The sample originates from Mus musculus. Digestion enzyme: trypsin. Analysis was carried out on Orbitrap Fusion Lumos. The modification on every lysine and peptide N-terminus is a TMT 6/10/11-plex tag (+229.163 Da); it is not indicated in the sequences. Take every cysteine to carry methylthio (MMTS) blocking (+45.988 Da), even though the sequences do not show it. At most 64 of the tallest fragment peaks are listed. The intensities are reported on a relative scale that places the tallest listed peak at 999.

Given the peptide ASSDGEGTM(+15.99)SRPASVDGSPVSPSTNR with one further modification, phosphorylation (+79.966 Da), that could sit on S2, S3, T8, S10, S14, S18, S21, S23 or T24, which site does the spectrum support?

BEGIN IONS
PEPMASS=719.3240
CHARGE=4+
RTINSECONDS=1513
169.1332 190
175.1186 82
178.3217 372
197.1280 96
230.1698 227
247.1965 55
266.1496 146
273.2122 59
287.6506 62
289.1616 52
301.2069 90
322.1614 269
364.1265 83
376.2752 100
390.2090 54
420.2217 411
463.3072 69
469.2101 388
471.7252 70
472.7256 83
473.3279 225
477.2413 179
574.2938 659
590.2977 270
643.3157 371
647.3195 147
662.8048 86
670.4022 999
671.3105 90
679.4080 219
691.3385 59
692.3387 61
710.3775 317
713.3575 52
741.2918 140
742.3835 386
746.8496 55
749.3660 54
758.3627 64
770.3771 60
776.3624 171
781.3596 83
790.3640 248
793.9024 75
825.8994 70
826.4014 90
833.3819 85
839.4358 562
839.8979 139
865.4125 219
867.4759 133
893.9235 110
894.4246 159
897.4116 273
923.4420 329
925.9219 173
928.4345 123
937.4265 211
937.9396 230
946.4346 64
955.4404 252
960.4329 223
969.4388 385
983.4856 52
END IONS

Agreement with y5^2+ at 287.6506, y4 at 477.2413 and y5 at 574.2938 is found for S21 but not for S23. A fit to y8^2+ at 469.2101, y6 at 741.2918 and b18^2+ at 969.4388 is obtained with S21 and not with S18. S21 fits y5^2+ at 287.6506, y4 at 477.2413 and y5 at 574.2938; the alternative, T24, fails to. The answer is S21, corresponding to ASSDGEGTM(+15.99)SRPASVDGSPVS(+79.97)PSTNR.

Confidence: 0.99
Fragment matches:
175.1186 y1
289.1616 y2
390.2090 y3
477.2413 y4
574.2938 y5
287.6506 y5^2+
741.2918 y6
469.2101 y8^2+
301.2069 b1
590.2977 b4
647.3195 b5
776.3624 b6
833.3819 b7
662.8048 b11^2+
746.8496 b13^2+
790.3640 b14^2+
839.8979 b15^2+
897.4116 b16^2+
925.9219 b17^2+
969.4388 b18^2+
643.3157 y6-H3PO4
322.1614 y6-H3PO4^2+
742.3835 y7-H3PO4
839.4358 y8-H3PO4
420.2217 y8-H3PO4^2+
983.4856 y10-H3PO4
781.3596 b14-H2O^2+
960.4329 b18-H2O^2+
273.2122 a1
169.1332 int. PV-CO
197.1280 int. PV
364.1265 int. PVS(+79.97)
230.1698 whole tag